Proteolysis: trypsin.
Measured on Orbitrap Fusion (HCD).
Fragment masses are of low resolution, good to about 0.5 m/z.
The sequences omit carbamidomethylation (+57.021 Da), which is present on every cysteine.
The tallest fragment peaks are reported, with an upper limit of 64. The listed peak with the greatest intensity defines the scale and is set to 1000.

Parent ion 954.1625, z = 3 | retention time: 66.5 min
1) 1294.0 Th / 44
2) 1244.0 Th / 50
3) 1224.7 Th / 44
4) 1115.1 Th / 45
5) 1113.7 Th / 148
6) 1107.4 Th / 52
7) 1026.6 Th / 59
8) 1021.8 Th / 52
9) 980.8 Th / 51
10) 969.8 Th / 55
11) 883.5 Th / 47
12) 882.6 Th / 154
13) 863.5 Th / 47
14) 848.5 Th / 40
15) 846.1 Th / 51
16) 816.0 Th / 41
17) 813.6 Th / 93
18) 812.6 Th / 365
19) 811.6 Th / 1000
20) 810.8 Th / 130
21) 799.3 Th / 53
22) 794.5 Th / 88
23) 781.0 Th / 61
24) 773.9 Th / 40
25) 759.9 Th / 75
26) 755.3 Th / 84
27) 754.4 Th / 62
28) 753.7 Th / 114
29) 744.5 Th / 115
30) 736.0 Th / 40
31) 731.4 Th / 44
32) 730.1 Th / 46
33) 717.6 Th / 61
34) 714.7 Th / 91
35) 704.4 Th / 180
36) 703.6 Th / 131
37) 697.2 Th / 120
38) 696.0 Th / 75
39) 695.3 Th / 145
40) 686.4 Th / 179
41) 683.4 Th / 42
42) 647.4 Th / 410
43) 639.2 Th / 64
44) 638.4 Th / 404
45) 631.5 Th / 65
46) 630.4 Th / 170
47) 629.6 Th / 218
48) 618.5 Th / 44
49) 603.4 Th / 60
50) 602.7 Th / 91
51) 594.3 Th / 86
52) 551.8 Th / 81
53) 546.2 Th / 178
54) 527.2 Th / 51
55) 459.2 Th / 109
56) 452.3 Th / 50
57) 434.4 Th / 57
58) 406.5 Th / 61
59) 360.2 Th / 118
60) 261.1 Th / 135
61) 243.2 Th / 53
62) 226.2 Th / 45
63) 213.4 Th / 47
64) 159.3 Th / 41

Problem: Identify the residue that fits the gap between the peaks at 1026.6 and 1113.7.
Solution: Difference 87.1, in line with serine (S) (residue mass 87.0).

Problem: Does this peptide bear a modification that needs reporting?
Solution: No, none.

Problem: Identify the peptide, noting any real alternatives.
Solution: ELGYRDNATTTALVLESGSAPPASVVNK (prob. 99%)

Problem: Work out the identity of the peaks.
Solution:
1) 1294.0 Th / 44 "n/a"
2) 1244.0 Th / 50 "n/a"
3) 1224.7 Th / 44 "y13-H2O"
4) 1115.1 Th / 45 "n/a"
5) 1113.7 Th / 148 "y12"
6) 1107.4 Th / 52 "n/a"
7) 1026.6 Th / 59 "y11"
8) 1021.8 Th / 52 "n/a"
9) 980.8 Th / 51 "n/a"
10) 969.8 Th / 55 "y10"
11) 883.5 Th / 47 "y9 isotope"
12) 882.6 Th / 154 "y9"
13) 863.5 Th / 47 "n/a"
14) 848.5 Th / 40 "b7"
15) 846.1 Th / 51 "n/a"
16) 816.0 Th / 41 "n/a"
17) 813.6 Th / 93 "n/a"
18) 812.6 Th / 365 "y8 isotope"
19) 811.6 Th / 1000 "y8"
20) 810.8 Th / 130 "n/a"
21) 799.3 Th / 53 "n/a"
22) 794.5 Th / 88 "y8-NH3 or y24-H2O+++"
23) 781.0 Th / 61 "n/a"
24) 773.9 Th / 40 "n/a"
25) 759.9 Th / 75 "n/a"
26) 755.3 Th / 84 "n/a"
27) 754.4 Th / 62 "n/a"
28) 753.7 Th / 114 "b14++"
29) 744.5 Th / 115 "b14-H2O++"
30) 736.0 Th / 40 "n/a"
31) 731.4 Th / 44 "n/a"
32) 730.1 Th / 46 "n/a"
33) 717.6 Th / 61 "n/a"
34) 714.7 Th / 91 "y7"
35) 704.4 Th / 180 "n/a"
36) 703.6 Th / 131 "n/a"
37) 697.2 Th / 120 "n/a"
38) 696.0 Th / 75 "n/a"
39) 695.3 Th / 145 "n/a"
40) 686.4 Th / 179 "n/a"
41) 683.4 Th / 42 "n/a"
42) 647.4 Th / 410 "b12++"
43) 639.2 Th / 64 "n/a"
44) 638.4 Th / 404 "b12-H2O++"
45) 631.5 Th / 65 "n/a"
46) 630.4 Th / 170 "n/a"
47) 629.6 Th / 218 "n/a"
48) 618.5 Th / 44 "n/a"
49) 603.4 Th / 60 "n/a"
50) 602.7 Th / 91 "n/a"
51) 594.3 Th / 86 "n/a"
52) 551.8 Th / 81 "n/a"
53) 546.2 Th / 178 "y5"
54) 527.2 Th / 51 "n/a"
55) 459.2 Th / 109 "y4"
56) 452.3 Th / 50 "n/a"
57) 434.4 Th / 57 "n/a"
58) 406.5 Th / 61 "y8++"
59) 360.2 Th / 118 "y3"
60) 261.1 Th / 135 "y2"
61) 243.2 Th / 53 "n/a"
62) 226.2 Th / 45 "n/a"
63) 213.4 Th / 47 "n/a"
64) 159.3 Th / 41 "n/a"

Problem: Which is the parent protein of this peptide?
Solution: Methenyltetrahydromethanopterin cyclohydrolase (mch, A0A1P8QVI0), residues 133 to 160.